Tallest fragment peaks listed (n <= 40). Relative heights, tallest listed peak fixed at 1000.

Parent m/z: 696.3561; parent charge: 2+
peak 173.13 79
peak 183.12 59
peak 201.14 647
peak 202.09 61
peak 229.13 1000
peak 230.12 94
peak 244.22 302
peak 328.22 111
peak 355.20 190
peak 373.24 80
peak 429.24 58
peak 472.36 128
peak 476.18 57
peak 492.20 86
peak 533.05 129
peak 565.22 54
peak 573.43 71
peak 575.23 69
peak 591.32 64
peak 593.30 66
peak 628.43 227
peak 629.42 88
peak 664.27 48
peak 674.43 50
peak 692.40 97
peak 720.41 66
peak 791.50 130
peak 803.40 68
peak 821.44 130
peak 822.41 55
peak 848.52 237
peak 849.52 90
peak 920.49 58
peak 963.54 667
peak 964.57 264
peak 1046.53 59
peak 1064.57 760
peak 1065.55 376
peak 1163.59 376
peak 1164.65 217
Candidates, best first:
* VEVTN(deam)GYGVVEPK (secure, 99%)
Modifications: deamidation on N5
Chemical formula: C62H98N14O22
Theoretical neutral mass: 1390.6980 Da
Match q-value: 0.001
Neutral mass: 1390.698 Da
Order not fixed by the main ion series: V1-E2, P12-K13
Annotation: 201.14 a2, 229.13 b2, 244.22 y2, 328.22 b3, 355.20 y3-18, 373.24 y3, 429.24 b4, 472.36 y4, 533.05 y10(2+), 628.43 y6, 629.42 y6 13C, 791.50 y7, 803.40 b8-18, 821.44 b8, 822.41 b8 13C, 848.52 y8, 849.52 y8 13C, 920.49 b9, 963.54 y9, 964.57 y9 13C, 1046.53 y10-18, 1064.57 y10, 1065.55 y10 13C, 1163.59 y11, 1164.65 y11 13C

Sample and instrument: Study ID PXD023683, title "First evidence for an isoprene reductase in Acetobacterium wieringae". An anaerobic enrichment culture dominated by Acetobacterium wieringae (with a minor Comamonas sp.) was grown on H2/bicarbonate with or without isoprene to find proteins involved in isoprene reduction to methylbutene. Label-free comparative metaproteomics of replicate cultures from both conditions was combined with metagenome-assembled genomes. The proteins had been digested by trypsin. Precursors were fragmented using HCD; instrument: Orbitrap Fusion Lumos. Fragment tolerance: 0.5 m/z.